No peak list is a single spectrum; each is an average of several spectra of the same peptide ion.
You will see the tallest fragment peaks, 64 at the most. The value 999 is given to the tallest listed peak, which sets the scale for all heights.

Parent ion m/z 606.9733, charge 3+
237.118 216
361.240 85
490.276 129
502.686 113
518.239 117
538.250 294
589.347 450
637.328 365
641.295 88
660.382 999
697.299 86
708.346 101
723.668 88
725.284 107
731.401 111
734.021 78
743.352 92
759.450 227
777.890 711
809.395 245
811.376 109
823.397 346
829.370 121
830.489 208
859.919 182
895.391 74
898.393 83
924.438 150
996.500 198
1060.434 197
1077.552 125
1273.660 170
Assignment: TYSGHPVSC(+57.02)AVAVETLK (0.99)
Modified residues: carbamidomethylation on C9
Theoretical neutral mass: 1817.8982 Da
Residues the ladder does not order: T1-Y2, S3-H5, P6-V7, T15-K17
Fragment ions:
237.118 216 <a2>
361.240 85 <y3>
490.276 129 <y4>
502.686 113 <none>
518.239 117 <none>
538.250 294 <none>
589.347 450 <y5>
637.328 365 <y12(2+)>
641.295 88 <none>
660.382 999 <y6>
697.299 86 <none>
708.346 101 <none>
723.668 88 <none>
725.284 107 <none>
731.401 111 <none>
734.021 78 <none>
743.352 92 <none>
759.450 227 <y7>
777.890 711 <y15(2+)>
809.395 245 <none>
811.376 109 <none>
823.397 346 <none>
829.370 121 <b8>
830.489 208 <y8>
859.919 182 <none>
895.391 74 <none>
898.393 83 <none>
924.438 150 <none>
996.500 198 <none>
1060.434 197 <b10>
1077.552 125 <y10>
1273.660 170 <y12>

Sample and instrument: The sample was prepared from Zea mays. Fragmentation = CID.